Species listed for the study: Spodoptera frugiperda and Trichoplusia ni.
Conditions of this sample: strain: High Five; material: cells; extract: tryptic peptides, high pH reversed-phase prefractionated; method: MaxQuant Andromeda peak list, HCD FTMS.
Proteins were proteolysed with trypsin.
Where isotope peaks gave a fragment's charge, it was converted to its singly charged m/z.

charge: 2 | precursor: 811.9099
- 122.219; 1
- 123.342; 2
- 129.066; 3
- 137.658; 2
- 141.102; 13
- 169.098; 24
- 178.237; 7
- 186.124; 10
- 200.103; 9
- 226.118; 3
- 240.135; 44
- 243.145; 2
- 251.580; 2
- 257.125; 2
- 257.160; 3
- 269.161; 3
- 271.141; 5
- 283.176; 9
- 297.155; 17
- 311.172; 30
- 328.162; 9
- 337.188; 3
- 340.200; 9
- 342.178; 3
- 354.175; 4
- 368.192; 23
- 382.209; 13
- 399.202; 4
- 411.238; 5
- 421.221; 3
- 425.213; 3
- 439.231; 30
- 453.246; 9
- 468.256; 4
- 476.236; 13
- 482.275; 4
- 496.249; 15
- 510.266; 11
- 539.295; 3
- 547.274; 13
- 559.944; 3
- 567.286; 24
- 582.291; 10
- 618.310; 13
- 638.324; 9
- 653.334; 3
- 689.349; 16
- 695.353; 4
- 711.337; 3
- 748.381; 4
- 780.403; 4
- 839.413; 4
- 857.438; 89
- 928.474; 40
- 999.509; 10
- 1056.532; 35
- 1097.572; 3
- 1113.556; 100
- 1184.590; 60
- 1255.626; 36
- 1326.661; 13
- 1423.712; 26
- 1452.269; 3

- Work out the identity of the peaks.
  129.066	b2
141.102	internal AP-28
169.098	internal AP
200.103	b3
240.135	internal AAP
257.125	internal AAGG
269.161	a4
271.141	internal AAAG
297.155	b4
311.172	internal AAPA
340.200	a5
368.192	b5
382.209	internal PAAAA
411.238	a6
421.221	b6-18
425.213	internal PAAAGG
439.231	b6
453.246	internal PAAAAA
476.236	y4
482.275	a7
510.266	b7
539.295	a8
547.274	y5
567.286	b8
618.310	y6
689.349	y7
695.353	b10
748.381	b11-18
857.438	y9
928.474	y10
999.509	y11
1056.532	y12
1113.556	y13
1184.590	y14
1255.626	y15
1326.661	y16
1423.712	y17

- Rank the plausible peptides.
  GAAPAAAGGAAPAAAAAEEK
Certainty: 99%

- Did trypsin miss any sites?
  Zero.

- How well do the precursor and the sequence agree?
  Error -0.5 ppm vs. calculated m/z 811.9103.